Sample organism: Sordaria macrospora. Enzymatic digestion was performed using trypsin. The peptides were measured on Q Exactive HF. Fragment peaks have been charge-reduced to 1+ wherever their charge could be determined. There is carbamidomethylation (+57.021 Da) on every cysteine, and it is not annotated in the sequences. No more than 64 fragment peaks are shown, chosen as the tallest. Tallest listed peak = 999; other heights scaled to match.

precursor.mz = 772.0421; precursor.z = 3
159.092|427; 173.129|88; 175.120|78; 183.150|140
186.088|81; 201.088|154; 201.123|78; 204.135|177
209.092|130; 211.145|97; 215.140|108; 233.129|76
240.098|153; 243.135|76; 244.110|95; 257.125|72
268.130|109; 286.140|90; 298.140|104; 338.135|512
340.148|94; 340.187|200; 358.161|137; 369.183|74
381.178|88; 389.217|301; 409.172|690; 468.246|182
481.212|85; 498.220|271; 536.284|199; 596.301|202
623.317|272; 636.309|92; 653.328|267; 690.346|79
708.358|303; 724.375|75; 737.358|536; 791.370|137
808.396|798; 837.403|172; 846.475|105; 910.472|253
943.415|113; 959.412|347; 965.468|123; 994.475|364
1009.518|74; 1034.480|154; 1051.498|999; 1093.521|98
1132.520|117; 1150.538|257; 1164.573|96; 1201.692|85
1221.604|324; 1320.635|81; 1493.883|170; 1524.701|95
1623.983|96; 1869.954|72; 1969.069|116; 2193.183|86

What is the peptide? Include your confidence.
{"EPEAAPIEQQGLGWANSFGQGK": 0.99}

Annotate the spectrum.
159.092: W immonium
183.150: int PI-CO
186.088: int QG
201.088: int EA
204.135: y2
209.092: b2-H2O
211.145: int PI
215.140: int IE-CO
243.135: int IE
244.110: int GW
257.125: int QQ
298.140: int PEA
338.135: b3-H2O
340.187: int PIE
369.183: y7++
389.217: y4
409.172: b4-H2O
468.246: int PIEQ
498.220: b5
536.284: y5
596.301: int PIEQQ
623.317: y6
653.328: int PIEQQG
690.346: b7-H2O
708.358: b7
737.358: y7
791.370: y8-NH3
808.396: y8
837.403: b8
965.468: b9
994.475: y9
1034.480: y10-NH3
1051.498: y10
1093.521: b10
1132.520: b11-H2O
1150.538: b11
1164.573: y11
1221.604: y12
1320.635: b13

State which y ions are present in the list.
y2, y4, y5, y6, y7, y8, y9, y10, y11 and y12.

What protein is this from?
Catalase-peroxidase (katG, A0A8S8ZXI8), residues 259 to 280.

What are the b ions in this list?
b5, b7, b8, b9, b10, b11 and b13.

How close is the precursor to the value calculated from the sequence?
From the calculated m/z, 772.0415, an error of +0.8 ppm follows.